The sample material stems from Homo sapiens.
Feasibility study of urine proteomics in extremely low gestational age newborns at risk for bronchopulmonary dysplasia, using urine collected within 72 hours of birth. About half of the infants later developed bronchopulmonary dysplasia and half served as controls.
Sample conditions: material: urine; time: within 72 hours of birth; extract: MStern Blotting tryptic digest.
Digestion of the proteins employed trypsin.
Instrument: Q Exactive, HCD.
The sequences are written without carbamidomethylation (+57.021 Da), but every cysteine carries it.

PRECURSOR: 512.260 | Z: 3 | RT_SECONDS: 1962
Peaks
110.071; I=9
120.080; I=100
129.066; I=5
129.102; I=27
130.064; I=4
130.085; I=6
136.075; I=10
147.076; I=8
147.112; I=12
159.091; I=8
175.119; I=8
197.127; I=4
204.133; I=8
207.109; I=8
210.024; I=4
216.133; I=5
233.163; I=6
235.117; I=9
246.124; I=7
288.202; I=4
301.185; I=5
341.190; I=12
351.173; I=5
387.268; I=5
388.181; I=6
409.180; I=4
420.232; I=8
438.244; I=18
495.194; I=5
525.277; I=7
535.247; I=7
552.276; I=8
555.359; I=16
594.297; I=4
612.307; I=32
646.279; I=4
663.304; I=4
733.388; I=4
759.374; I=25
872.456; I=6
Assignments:
110.071: H immonium
120.080: F immonium
129.102: y1-H2O
130.085: y1-NH3
147.112: y1
204.133: y2
235.117: internal PH
341.190: y3
388.181: b3
409.180: internal SSPH
420.232: y4-H2O
438.244: y4
525.277: y5
535.247: b4
594.297: y6-H2O
612.307: y6
646.279: b5-NH3
663.304: b5
759.374: y7
872.456: y8
Putative peptide: (carb)-SKEFQLFSSPHGK - 80%